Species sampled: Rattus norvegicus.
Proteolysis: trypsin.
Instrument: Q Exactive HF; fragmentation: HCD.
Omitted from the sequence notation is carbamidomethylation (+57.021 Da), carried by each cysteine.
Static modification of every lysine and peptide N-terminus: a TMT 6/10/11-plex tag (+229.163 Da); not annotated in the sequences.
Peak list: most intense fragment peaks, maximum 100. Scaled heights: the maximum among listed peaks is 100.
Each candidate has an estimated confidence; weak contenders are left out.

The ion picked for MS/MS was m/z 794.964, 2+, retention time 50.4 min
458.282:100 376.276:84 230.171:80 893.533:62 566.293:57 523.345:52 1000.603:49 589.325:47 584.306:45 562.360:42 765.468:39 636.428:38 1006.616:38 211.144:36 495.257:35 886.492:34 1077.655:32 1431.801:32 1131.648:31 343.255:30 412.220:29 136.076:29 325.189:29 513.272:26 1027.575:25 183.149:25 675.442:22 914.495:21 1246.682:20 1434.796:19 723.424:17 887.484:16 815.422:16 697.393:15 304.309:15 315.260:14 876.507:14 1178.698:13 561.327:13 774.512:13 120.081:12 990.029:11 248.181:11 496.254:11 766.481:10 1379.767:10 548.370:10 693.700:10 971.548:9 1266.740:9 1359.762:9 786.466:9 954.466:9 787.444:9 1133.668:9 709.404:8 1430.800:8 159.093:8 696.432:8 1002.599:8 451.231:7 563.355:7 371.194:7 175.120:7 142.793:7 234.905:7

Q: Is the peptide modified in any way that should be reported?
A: None.

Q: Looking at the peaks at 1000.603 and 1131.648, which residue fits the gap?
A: That is a gap of 131.045, so it matches methionine (M) (residue mass 131.040).

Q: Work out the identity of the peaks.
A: 376.276 y1, 562.360 y2, 675.442 y3, 774.512 y4, 1000.603 y6, 1131.648 y7, 1246.682 y8, 343.255 b1, 458.282 b2, 589.325 b3, 815.422 b5, 914.495 b6, 1027.575 b7, 315.260 a1, 561.327 a3, 886.492 a6, 786.466 p-NH3^2, 159.093 immonium W, 230.171 tag ion

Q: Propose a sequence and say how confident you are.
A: LDMPEVLWK, probability 99%

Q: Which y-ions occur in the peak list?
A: y1, y2, y3, y4, y6, y7 and y8.

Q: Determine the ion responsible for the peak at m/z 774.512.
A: mz=774.512; ion=y4; description=the last 4 residues (VLWK), charge 1+

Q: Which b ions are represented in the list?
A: b1, b2, b3, b5, b6 and b7.